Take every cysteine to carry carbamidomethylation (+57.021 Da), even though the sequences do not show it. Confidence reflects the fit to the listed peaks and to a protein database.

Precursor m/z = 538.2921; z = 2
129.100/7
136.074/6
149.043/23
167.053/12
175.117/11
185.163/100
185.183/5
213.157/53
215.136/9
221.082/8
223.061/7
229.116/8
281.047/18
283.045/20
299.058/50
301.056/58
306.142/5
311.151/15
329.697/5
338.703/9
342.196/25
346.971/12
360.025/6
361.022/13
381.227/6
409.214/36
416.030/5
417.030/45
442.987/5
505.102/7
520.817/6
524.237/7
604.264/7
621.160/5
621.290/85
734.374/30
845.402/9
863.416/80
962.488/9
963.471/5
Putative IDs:
* LVELPDAYR: confident
Mods: none | Molecular formula: C49H78N12O15 | Calculated monoisotopic mass: 1074.5710 Da | Precursor mass error: -1.2 ppm | Matched intensity: 58% | Backbone bonds with an ion: 7 of 8 | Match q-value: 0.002 | Measured neutral mass: 1074.570 Da
Peak assignments:
129.100/7 = ?
136.074/6 = Y immonium
149.043/23 = ?
167.053/12 = ?
175.117/11 = y1
185.163/100 = a2
185.183/5 = ?
213.157/53 = b2
215.136/9 = ?
221.082/8 = ?
223.061/7 = ?
229.116/8 = VE internal
281.047/18 = ?
283.045/20 = ?
299.058/50 = ?
301.056/58 = ?
306.142/5 = ?
311.151/15 = y5++
329.697/5 = ?
338.703/9 = ?
342.196/25 = b3
346.971/12 = ?
360.025/6 = ?
361.022/13 = ?
381.227/6 = ?
409.214/36 = y3
416.030/5 = ?
417.030/45 = ?
442.987/5 = ?
505.102/7 = ?
520.817/6 = ?
524.237/7 = y4
604.264/7 = y5-NH3
621.160/5 = ?
621.290/85 = y5
734.374/30 = y6
845.402/9 = y7-H2O
863.416/80 = y7
962.488/9 = y8
963.471/5 = ?

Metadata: Conditions of this sample: organism: Nicotiana benthamiana. Digestion enzyme: trypsin. Which instrument and fragmentation? Orbitrap Exploris 480 and HCD.